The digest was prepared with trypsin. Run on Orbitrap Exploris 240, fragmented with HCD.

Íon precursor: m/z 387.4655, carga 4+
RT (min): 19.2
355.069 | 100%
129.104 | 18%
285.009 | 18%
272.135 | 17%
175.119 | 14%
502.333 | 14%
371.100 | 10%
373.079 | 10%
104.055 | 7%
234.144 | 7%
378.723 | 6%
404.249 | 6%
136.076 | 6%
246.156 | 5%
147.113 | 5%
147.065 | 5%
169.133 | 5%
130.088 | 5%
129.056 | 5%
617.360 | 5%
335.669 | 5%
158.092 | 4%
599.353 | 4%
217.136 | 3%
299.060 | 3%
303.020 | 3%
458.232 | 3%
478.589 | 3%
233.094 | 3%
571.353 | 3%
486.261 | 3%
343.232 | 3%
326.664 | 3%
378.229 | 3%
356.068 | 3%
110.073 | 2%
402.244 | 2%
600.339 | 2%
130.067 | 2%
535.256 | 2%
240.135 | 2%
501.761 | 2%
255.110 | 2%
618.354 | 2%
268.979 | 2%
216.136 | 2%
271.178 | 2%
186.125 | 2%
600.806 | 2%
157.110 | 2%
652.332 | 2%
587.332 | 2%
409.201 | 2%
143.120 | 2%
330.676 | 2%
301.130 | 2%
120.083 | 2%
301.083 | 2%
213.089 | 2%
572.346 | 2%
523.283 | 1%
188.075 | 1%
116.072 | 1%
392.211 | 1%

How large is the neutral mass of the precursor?
Take the m/z, subtract 1.00728, multiply what remains by 4, and you get 1545.833 Da.

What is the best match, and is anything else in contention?
IMEKKYHNVGLSK 0.99

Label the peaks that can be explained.
immonium M 104.055, y2+ 234.144, y4+ 404.249, immonium Y 136.076, y1+ 147.113, y1-NH3+ 130.088, y6+ 617.360, y6-H2O+ 599.353, a2+ 217.136, y12+++ 478.589, immonium H 110.073, y6-NH3+ 600.339, y2-H2O+ 216.136, b10++ 600.806, y10++ 587.332

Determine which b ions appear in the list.
b10.